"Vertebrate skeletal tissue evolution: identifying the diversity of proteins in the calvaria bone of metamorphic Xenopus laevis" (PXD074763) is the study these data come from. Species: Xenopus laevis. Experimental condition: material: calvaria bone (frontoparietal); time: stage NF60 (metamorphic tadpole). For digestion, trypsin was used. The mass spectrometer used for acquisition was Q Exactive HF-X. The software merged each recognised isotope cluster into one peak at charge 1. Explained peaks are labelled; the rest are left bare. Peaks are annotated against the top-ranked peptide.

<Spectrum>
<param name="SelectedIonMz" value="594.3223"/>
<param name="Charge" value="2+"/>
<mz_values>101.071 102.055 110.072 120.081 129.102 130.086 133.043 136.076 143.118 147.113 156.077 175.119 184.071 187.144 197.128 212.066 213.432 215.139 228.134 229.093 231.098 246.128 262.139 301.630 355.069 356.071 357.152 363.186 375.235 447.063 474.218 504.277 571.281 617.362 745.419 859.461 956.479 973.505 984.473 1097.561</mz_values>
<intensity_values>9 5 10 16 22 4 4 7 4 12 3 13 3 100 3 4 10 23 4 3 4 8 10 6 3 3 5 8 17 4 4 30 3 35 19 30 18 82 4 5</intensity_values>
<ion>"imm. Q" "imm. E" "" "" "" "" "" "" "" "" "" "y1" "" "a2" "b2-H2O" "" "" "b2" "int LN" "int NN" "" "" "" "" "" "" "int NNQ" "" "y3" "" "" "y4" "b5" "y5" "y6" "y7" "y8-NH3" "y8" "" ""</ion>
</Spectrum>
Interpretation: TLNNQIESIR [0.99]
PTMs: none; Formula: C49H86N16O18; Monoisotopic mass: 1186.6306 Da; Mass error: -0.5 ppm; Share of listed intensity explained: 72%; Backbone bonds with an ion: 7 of 9; Neutral mass: 1186.630 Da